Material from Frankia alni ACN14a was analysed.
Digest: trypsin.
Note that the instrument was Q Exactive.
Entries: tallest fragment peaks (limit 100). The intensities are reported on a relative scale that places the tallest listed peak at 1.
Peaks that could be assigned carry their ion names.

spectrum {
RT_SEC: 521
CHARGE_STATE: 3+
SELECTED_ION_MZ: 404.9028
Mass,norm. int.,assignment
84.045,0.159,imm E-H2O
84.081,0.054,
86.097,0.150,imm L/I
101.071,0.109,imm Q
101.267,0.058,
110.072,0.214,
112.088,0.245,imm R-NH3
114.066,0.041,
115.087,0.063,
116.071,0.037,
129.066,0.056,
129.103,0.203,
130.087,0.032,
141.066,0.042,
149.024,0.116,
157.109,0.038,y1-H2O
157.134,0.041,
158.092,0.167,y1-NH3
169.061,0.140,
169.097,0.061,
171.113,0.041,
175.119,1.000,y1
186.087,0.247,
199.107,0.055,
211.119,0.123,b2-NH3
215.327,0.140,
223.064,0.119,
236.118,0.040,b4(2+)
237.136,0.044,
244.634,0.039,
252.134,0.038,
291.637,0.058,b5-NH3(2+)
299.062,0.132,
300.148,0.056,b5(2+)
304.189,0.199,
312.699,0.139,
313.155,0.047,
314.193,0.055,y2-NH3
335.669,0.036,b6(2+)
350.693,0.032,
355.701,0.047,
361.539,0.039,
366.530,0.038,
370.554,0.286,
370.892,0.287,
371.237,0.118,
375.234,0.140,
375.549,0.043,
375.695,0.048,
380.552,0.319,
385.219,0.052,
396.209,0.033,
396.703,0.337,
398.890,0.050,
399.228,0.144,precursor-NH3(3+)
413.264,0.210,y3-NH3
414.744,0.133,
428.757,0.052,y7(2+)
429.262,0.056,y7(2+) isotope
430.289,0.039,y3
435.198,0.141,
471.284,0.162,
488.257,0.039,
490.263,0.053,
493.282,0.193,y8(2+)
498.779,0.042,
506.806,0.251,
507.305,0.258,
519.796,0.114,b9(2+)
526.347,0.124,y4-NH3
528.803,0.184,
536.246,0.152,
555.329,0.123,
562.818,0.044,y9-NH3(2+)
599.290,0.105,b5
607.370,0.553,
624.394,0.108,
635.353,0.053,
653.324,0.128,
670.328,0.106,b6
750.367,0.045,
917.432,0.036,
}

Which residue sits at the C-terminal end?
Residue: arginine (R).

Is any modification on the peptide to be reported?
Negative.

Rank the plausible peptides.
ARENQALVRR
Probability correct: 99%
Alternatives: -